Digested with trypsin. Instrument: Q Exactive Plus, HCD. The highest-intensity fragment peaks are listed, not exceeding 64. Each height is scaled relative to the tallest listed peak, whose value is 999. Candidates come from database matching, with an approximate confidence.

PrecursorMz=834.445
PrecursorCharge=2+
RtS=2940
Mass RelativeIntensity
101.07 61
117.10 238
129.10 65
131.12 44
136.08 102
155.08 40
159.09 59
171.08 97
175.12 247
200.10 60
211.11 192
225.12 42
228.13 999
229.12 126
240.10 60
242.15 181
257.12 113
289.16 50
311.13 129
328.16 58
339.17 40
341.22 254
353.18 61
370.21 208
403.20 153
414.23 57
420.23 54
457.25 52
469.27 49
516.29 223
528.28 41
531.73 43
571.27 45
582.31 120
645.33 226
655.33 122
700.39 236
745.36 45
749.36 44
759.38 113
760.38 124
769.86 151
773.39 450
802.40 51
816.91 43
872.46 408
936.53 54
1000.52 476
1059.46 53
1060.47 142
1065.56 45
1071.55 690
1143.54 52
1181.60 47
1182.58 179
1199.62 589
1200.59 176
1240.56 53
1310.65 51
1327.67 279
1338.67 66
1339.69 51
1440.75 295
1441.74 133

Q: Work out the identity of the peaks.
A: 175.12 (y1+), 289.16 (y2+), 403.20 (y3+), 516.29 (y4+), 645.33 (y5+), 773.39 (y6+), 872.46 (y7+), 1000.52 (y8+), 1071.55 (y9+), 1199.62 (y10+), 1327.67 (y11+), 1440.75 (y12+), 228.13 (b2+), 341.22 (b3+), 469.27 (b4+), 1181.60 (y10-H2O+), 1182.58 (y10-NH3+), 1310.65 (y11-NH3+), 655.33 (y11-H2O++), 211.11 (b2-NH3+), 200.10 (QA internal), 242.15 (QL internal), 257.12 (QQ internal), 328.16 (QQA internal), 370.21 (QLQ internal), 101.07 (imm. Q)

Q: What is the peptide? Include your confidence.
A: VQLQQAQVQELNNR
Estimated probability: 99%

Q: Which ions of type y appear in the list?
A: y1, y2, y3, y4, y5, y6, y7, y8, y9, y10, y11 and y12.